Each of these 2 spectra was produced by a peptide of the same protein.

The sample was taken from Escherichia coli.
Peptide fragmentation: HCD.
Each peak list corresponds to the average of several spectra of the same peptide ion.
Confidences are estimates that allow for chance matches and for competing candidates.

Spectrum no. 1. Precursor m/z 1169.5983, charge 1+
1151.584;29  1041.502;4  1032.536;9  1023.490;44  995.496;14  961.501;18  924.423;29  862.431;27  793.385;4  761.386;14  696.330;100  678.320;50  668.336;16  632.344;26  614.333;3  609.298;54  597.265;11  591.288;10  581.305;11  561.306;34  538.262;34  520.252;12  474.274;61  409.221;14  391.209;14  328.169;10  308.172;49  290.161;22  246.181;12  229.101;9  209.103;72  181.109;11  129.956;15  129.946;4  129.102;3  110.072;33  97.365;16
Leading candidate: HAVTEASPMVK
Match confidence: 0.99
Other candidates: n/a
Assignments:
1151.584;29 [precursor-H2O]  1041.502;4 [n/a]  1032.536;9 [y10]  1023.490;44 [b10]  995.496;14 [a10]  961.501;18 [y9]  924.423;29 [b9]  862.431;27 [y8]  793.385;4 [b8]  761.386;14 [y7]  696.330;100 [b7]  678.320;50 [b7-H2O]  668.336;16 [a7]  632.344;26 [y6]  614.333;3 [y6-H2O]  609.298;54 [b6]  597.265;11 [n/a]  591.288;10 [b6-H2O]  581.305;11 [a6]  561.306;34 [y5]  538.262;34 [b5]  520.252;12 [b5-H2O]  474.274;61 [y4]  409.221;14 [b4]  391.209;14 [n/a]  328.169;10 [PMV internal]  308.172;49 [b3]  290.161;22 [n/a]  246.181;12 [y2]  229.101;9 [PM internal]  209.103;72 [b2]  181.109;11 [a2]  129.956;15 [n/a]  129.946;4 [n/a]  129.102;3 [y1-H2O]  110.072;33 [imm(H)]  97.365;16 [n/a]

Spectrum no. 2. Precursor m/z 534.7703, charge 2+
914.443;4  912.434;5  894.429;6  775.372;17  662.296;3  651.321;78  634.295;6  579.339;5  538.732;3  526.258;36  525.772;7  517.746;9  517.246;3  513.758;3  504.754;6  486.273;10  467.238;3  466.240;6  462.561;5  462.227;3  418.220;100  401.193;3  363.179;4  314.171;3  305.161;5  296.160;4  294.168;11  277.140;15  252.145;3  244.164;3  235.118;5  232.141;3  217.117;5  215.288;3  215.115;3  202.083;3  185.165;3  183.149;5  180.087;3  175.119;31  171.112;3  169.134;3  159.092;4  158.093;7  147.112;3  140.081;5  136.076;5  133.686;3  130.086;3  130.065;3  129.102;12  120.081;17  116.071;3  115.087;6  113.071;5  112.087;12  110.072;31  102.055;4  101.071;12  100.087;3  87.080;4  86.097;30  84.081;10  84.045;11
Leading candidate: HRLEDWGR
Match confidence: 0.99
Other candidates: n/a
Assignments:
914.443;4 [y7-NH3]  912.434;5 [n/a]  894.429;6 [b7]  775.372;17 [y6]  662.296;3 [y5]  651.321;78 [b5]  634.295;6 [b5-NH3]  579.339;5 [n/a]  538.732;3 [n/a]  526.258;36 [precursor-NH3²⁺]  525.772;7 [n/a]  517.746;9 [n/a]  517.246;3 [n/a]  513.758;3 [n/a]  504.754;6 [n/a]  486.273;10 [n/a]  467.238;3 [n/a]  466.240;6 [y7²⁺]  462.561;5 [n/a]  462.227;3 [n/a]  418.220;100 [y3]  401.193;3 [y3-NH3]  363.179;4 [n/a]  314.171;3 [n/a]  305.161;5 [n/a]  296.160;4 [n/a]  294.168;11 [b2]  277.140;15 [b2-NH3]  252.145;3 [n/a]  244.164;3 [n/a]  235.118;5 [n/a]  232.141;3 [y2]  217.117;5 [n/a]  215.288;3 [n/a]  215.115;3 [y2-NH3]  202.083;3 [n/a]  185.165;3 [n/a]  183.149;5 [n/a]  180.087;3 [n/a]  175.119;31 [y1]  171.112;3 [n/a]  169.134;3 [n/a]  159.092;4 [imm(W)]  158.093;7 [y1-NH3]  147.112;3 [n/a]  140.081;5 [n/a]  136.076;5 [n/a]  133.686;3 [n/a]  130.086;3 [n/a]  130.065;3 [n/a]  129.102;12 [n/a]  120.081;17 [n/a]  116.071;3 [n/a]  115.087;6 [n/a]  113.071;5 [n/a]  112.087;12 [imm(R-NH3)]  110.072;31 [imm(H)]  102.055;4 [imm(E)]  101.071;12 [n/a]  100.087;3 [n/a]  87.080;4 [n/a]  86.097;30 [imm(L/I)]  84.081;10 [n/a]  84.045;11 [imm(E-H2O)]

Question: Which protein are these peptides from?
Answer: Small ribosomal subunit protein bS6 (rpsF, P02358).

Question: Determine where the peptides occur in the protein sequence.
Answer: HRLEDWGR (37-44), HAVTEASPMVK (94-104).

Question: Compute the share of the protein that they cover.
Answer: 14% coverage, from 19 of 135 residues.